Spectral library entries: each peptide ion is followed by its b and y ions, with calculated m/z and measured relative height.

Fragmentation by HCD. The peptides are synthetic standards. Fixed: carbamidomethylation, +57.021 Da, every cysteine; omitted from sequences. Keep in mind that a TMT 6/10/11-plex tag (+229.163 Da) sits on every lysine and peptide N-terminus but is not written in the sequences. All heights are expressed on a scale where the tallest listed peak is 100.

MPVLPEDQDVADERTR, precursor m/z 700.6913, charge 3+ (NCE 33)
216.638	26	y3 2+
276.167	7	y2
281.159	99	y4 2+
338.672	7	y5 2+
361.211	88	b1
374.191	7	y6 2+
423.725	100	y7 2+
432.268	3	y3
458.263	5	b2
481.239	6	y8 2+
545.268	73	y9 2+
557.332	46	b3
561.310	20	y4
602.781	21	y10 2+
670.416	97	b4
676.337	6	y5
715.829	32	y12 2+
747.374	11	y6
772.371	11	y13 2+
821.905	5	y14 2+
846.443	8	y7
870.432	55	y15 2+
896.511	8	b6
961.470	5	y8
963.477	4	b15 2+
1011.538	16	b7
1254.624	8	b9
1539.756	4	b12

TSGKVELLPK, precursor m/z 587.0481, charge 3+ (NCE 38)
331.218	11	b1
376.276	11	y1
416.768	11	b4 2+
466.302	11	b5 2+
473.328	100	y2
530.824	68	b6 2+
586.413	16	y3
643.908	53	b8 2+
671.447	5	y8 2+
699.497	11	y4
714.963	16	y9 2+
828.539	5	y5
1286.808	5	b8

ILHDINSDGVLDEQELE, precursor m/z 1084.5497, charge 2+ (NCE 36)
148.060	7	y1
261.145	6	y2
343.254	12	b1
456.338	18	b2
569.309	22	b8 2+
593.397	13	b3
597.819	100	b9 2+
647.354	31	b10 2+
703.896	7	b11 2+
708.424	45	b4
761.409	24	b12 2+
821.508	18	b5
825.930	6	b13 2+
889.960	2	b14 2+
935.551	15	b6
1022.583	4	b7
1137.610	13	b8
1194.632	11	b9
1293.700	11	b10
1406.784	3	b11
1521.811	3	b12
1650.854	2	b13

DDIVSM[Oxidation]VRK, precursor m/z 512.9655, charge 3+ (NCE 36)
266.692	7	y2 2+
316.226	32	y3 2+
345.197	21	b1
376.276	54	y1
460.224	100	b2
539.336	14	y7 2+
573.308	68	b3
596.850	7	y8 2+
672.377	36	b4
759.409	14	b5

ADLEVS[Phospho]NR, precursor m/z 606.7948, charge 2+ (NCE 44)
175.119	100	y1
289.162	8	y2
301.207	60	b1
416.234	72	b2
529.318	29	b3
658.361	32	b4
757.429	3	b5

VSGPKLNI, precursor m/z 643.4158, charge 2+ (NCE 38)
246.145	3	y2
329.239	100	b1
407.273	1	y5 2+
416.271	36	b2
464.305	46	b5 2+
473.292	21	b3
520.847	39	b6 2+
570.345	1	b4
577.869	61	b7 2+
716.487	2	y4
813.540	13	y5
870.561	17	y6
927.603	1	b5
957.593	51	y7

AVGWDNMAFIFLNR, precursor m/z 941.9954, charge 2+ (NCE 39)
175.119	38	y1
289.162	10	y2
301.207	100	b1
400.276	48	b2
402.246	8	y3
457.297	27	b3
549.314	17	y4
643.377	12	b4
662.398	9	y5
758.403	35	b5
809.467	8	y6
872.446	28	b6
880.504	9	y7
1003.487	9	b7
1011.544	7	y8
1074.524	23	b8
1125.587	37	y9
1221.592	17	b9
1240.614	9	y10
1334.677	5	b10
1426.694	5	y11
1483.715	14	y12
1582.783	8	y13

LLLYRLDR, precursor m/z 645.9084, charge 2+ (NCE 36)
175.119	100	y1
290.146	2	y2
343.254	24	b1
403.230	3	y3
444.797	7	b5 2+
456.338	15	b2
501.339	2	b6 2+
558.853	83	b7 2+
569.422	16	b3
732.486	27	b4
835.478	2	y6
948.562	4	y7
1001.671	3	b6
1116.698	85	b7

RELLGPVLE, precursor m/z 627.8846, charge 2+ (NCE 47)
148.060	41	y1
261.145	23	y2
371.245	18	b4 2+
386.271	41	b1
399.755	73	b5 2+
448.282	90	b6 2+
497.816	8	b7 2+
515.314	36	b2
628.398	46	b3
740.455	5	y7
741.482	26	b4
798.503	100	b5
895.556	15	b6
994.625	6	b7